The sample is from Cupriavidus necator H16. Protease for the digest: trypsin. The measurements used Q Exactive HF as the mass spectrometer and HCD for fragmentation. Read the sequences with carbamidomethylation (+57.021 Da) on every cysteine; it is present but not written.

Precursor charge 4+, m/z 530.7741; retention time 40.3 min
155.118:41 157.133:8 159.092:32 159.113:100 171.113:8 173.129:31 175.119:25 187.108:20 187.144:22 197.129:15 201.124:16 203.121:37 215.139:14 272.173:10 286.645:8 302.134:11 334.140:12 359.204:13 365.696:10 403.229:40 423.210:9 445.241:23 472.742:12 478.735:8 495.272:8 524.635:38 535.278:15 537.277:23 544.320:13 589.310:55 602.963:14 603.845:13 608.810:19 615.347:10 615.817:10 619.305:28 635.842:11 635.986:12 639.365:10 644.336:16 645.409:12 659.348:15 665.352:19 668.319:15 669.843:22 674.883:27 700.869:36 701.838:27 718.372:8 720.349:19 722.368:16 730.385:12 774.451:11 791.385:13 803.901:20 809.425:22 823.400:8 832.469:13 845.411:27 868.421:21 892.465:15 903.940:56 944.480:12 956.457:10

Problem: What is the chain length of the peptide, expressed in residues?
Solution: 17 amino acid residues.

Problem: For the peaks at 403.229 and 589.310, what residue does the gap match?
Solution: With a residue mass of 186.079, tryptophan (W) matches the gap of 186.081.

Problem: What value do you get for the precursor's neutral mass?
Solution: Mass (neutral) 2119.067 Da, computed as (m/z − 1.00728) × 4.

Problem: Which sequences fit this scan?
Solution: {"LTVAEYHRPYVAMWVER": "99%"}

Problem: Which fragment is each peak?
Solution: 175.119 is y1 | 403.229 is y3 | 589.310 is y4 | 720.349 is y5 | 791.385 is y6 | 722.368 is y11^2+ | 803.901 is y12^2+ | 868.421 is y13^2+ | 903.940 is y14^2+ | 602.963 is y14^3+ | 635.986 is y15^3+ | 215.139 is b2 | 615.817 is b10^2+ | 665.352 is b11^2+ | 700.869 is b12^2+ | 286.645 is y4-NH3^2+ | 197.129 is b2-H2O | 187.144 is a2 | 159.092 is imm W

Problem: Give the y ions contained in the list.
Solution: y1, y3, y4, y5, y6, y11, y12, y13, y14 and y15.

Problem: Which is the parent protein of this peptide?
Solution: DUF2271 domain-containing protein (H16_B2503, Q0JY89), residues 35 to 51.

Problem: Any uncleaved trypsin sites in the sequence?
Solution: None present.